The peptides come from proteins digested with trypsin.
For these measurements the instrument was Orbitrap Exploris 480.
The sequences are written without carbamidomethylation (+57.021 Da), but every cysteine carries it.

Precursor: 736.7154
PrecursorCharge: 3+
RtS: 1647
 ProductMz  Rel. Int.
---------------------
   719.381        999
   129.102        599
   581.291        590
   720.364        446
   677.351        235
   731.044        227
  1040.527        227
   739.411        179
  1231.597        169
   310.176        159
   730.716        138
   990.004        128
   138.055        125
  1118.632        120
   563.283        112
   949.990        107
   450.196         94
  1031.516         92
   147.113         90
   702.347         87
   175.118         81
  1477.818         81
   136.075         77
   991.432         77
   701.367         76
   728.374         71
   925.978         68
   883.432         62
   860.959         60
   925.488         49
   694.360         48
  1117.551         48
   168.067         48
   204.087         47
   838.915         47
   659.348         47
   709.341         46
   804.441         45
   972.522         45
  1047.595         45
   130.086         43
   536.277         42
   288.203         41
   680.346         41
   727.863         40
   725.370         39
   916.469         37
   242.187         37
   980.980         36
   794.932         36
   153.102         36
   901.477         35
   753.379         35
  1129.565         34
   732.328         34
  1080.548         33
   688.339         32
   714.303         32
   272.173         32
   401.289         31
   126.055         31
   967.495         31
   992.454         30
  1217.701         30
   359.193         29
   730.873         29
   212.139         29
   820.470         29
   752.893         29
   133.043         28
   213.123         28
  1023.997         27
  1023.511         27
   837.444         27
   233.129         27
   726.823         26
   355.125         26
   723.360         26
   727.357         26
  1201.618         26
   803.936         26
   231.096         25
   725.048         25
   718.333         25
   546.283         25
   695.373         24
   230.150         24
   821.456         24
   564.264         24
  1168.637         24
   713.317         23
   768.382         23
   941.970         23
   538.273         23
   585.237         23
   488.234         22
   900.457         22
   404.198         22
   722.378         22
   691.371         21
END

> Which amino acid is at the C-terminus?
Lysine (K).

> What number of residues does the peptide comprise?
18 residues.

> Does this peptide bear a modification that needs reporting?
No reportable modification.

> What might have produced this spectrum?
* KTEENEPYVANLRKPEYK: 0.99

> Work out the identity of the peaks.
[(129.102, "y(1)-H2O"), (130.086, "y(1)-NH3"), (136.075, "immonium Y"), (147.113, "y(1)"), (212.139, "b(2)-H2O"), (213.123, "b(2)-NH3"), (230.150, "b(2)"), (310.176, "y(2)"), (359.193, "b(3)"), (488.234, "b(4)"), (536.277, "y(4)"), (713.317, "b(6)-H2O"), (714.303, "b(6)-NH3"), (730.716, "precursor-H2O^3"), (731.044, "precursor-NH3^3"), (739.411, "y(12)^2"), (794.932, "y(13)-H2O^2"), (803.936, "y(13)^2"), (804.441, "y(13)^2 M+1"), (820.470, "y(6)"), (860.959, "y(14)^2"), (916.469, "y(15)-H2O^2"), (925.488, "y(15)^2"), (949.990, "b(16)^2"), (980.980, "y(16)-H2O^2"), (990.004, "y(16)^2"), (991.432, "b(8)"), (1031.516, "b(17)^2"), (1040.527, "y(17)^2"), (1047.595, "y(8)"), (1118.632, "y(9)"), (1217.701, "y(10)"), (1477.818, "y(12)")]